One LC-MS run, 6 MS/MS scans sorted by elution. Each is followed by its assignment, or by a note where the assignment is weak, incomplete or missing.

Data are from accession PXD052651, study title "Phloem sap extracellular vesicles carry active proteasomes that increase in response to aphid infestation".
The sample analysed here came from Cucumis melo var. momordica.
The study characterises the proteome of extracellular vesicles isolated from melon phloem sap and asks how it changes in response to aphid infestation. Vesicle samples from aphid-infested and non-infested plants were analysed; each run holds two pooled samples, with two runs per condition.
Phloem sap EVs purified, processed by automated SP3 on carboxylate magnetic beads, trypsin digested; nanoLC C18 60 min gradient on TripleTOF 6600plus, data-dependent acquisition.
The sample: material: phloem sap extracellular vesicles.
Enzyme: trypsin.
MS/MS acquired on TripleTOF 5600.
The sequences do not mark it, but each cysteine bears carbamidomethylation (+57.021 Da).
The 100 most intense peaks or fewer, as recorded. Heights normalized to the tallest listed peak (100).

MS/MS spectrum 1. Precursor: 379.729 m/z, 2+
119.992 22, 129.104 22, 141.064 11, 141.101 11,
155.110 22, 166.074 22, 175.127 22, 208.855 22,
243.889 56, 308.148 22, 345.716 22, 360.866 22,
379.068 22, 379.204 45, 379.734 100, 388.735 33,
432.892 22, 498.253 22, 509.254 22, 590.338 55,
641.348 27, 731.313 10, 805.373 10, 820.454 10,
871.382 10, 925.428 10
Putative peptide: unidentified

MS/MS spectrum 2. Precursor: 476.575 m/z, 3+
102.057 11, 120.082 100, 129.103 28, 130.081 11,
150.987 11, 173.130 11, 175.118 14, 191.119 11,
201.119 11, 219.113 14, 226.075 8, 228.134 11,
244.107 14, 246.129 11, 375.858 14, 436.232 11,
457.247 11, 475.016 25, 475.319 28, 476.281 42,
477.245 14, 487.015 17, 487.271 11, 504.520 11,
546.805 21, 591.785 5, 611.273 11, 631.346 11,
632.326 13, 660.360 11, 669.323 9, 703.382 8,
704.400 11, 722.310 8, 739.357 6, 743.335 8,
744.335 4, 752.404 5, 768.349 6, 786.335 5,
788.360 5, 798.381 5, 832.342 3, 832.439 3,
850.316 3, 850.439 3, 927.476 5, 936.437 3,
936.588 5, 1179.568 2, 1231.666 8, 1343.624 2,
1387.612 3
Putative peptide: no peptide assigned

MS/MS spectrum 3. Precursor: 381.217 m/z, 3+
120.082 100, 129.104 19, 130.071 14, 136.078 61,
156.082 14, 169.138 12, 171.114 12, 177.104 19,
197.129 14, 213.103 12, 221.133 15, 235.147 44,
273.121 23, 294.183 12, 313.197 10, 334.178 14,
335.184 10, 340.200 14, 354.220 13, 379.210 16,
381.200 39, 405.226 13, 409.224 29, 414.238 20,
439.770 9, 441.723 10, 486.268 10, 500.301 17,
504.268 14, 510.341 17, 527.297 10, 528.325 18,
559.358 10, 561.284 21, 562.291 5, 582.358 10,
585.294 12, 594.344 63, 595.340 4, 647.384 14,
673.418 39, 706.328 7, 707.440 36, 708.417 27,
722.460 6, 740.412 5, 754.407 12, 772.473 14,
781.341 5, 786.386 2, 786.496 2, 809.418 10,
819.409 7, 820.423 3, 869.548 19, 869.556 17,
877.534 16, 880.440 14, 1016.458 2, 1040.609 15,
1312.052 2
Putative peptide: TGNPVYLHIK [0.85]
Explained peaks: 136.078 imm Y, 273.121 b(3), 129.104 y(1)-H2O, 510.341 y(4), 772.473 y(6)

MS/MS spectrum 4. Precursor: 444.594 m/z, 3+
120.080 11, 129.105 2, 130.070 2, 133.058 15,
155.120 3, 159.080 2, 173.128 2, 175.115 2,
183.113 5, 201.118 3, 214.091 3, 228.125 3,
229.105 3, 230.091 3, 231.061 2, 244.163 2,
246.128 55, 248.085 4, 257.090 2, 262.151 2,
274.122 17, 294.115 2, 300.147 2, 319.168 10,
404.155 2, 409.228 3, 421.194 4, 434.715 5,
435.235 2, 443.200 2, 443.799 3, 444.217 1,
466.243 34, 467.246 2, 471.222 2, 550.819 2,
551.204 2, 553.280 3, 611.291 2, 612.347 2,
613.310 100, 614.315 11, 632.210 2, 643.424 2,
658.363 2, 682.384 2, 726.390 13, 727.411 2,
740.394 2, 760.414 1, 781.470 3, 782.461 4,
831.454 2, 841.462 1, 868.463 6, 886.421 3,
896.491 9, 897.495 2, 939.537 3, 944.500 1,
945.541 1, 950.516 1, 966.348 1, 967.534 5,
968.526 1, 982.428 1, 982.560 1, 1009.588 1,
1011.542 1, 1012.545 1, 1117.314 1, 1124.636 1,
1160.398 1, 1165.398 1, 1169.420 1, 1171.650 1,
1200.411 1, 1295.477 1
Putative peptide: unassigned

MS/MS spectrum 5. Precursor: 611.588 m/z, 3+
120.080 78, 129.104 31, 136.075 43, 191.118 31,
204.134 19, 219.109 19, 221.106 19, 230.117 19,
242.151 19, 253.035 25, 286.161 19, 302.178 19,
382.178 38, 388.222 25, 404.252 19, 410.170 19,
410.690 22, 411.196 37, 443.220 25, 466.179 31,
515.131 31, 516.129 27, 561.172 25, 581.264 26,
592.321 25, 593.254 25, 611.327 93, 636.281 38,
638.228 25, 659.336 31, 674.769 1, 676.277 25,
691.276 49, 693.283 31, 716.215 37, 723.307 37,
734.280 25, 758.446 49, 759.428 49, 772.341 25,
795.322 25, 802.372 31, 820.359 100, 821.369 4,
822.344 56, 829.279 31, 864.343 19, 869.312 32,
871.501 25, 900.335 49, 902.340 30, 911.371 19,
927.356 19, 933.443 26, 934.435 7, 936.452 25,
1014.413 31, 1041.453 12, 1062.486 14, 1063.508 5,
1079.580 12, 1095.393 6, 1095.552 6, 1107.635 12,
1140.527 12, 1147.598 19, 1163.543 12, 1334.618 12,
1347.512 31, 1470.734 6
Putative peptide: no peptide assigned

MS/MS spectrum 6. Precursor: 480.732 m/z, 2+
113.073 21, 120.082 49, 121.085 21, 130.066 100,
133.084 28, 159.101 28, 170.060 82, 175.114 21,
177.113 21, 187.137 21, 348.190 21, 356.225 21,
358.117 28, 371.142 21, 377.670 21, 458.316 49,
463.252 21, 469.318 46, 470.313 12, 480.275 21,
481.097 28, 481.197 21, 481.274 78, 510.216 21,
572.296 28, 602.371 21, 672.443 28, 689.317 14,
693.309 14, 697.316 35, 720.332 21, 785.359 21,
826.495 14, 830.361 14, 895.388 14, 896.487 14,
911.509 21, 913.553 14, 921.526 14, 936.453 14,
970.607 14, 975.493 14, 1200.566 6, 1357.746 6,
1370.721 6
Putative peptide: unknown